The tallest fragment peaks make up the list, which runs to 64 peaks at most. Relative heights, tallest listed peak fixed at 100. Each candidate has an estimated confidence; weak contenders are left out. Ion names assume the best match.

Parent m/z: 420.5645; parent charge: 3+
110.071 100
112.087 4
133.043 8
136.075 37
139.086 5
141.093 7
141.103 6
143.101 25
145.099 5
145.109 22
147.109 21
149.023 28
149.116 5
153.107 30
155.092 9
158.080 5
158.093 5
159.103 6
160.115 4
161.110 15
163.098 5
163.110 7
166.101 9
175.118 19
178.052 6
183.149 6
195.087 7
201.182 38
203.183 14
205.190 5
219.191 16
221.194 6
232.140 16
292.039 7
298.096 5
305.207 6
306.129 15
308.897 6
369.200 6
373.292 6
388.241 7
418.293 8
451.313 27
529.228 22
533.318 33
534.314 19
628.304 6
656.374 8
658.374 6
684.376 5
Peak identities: y1 (175.118) | y2 (232.140) | y3 (369.200) | y4 (529.228) | y5 (628.304) | b1 (418.293) | b2 (533.318) | y1-NH3 (158.093) | imm(H) (110.071) | imm(R-NH3) (112.087) | imm(C(cam)) (133.043)
Assignment: (+304.21)-IDVVC(+57.02)HGR (high)
Mods: an iTRAQ 8-plex tag on the N-terminus and carbamidomethylation on C5
Error: -3.3 ppm
Share of listed intensity explained: 33%
Bond coverage: 7 of 7
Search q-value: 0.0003
Source protein: ethanolamine-phosphate cytidylyltransferase (Pect, Q9VK25)
Species: Drosophila melanogaster
Neutral mass: 1258.672 Da

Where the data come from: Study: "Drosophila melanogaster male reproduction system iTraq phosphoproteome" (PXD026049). The sample under study is from Drosophila melanogaster. Sample conditions: material: male reproductive system (testis, accessory gland, ejaculatory duct, ejaculatory bulb); extract: TiO2 phosphopeptide enrichment; mixed conditions: Wolbachia wMel-infected and uninfected males, 3 replicates each. Proteins were subjected to digestion with trypsin. Acquisition details: instrument Q Exactive HF, fragmentation HCD.